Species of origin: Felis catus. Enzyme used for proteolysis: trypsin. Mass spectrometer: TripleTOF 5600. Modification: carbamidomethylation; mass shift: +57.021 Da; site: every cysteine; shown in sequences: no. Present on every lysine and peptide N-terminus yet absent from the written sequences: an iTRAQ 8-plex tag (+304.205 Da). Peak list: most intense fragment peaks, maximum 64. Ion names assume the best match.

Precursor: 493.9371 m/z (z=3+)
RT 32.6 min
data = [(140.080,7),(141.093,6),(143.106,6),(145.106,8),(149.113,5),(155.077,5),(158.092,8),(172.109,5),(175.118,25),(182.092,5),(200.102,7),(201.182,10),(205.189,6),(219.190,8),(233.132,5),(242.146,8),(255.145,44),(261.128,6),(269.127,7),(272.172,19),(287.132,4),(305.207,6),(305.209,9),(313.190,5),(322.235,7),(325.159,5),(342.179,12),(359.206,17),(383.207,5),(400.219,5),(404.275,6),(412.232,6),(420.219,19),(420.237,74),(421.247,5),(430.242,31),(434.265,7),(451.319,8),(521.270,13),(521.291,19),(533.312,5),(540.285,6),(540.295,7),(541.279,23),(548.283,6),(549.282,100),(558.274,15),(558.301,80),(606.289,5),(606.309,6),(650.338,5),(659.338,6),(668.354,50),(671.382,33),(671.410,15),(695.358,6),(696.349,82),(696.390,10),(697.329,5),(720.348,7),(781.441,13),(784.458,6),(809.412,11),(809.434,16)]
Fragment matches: 175.118 y1 +R, 272.172 y2 +P, 359.206 y3 +S, 430.242 y4 +A, 558.301 y5 +Q, 671.382 y6 +I, 784.458 y7 +L, 420.237 b1 +D, 549.282 b2 +E, 696.349 b3 +F, 809.434 b4 +L, 158.092 y1-NH3, 255.145 y2-NH3, 342.179 y3-NH3, 412.232 y4-H2O, 540.285 y5-H2O, 541.279 y5-NH3, 521.291 a2, 668.354 a3, 781.441 a4, 172.109 QA-CO internal, 200.102 QA internal, 287.132 QAS internal, 400.219 IQAS internal
Potential peptides:
1) DEFLIQASPR (confidence 99%)
Chemical formula: C59[13C]7H106N17[15N]O20
Calculated mass: 1478.8036 Da
Precursor error: -9.5 ppm
Bond coverage: 9 of 9
Measured neutral mass: 1478.789 Da
Order taken from the database: none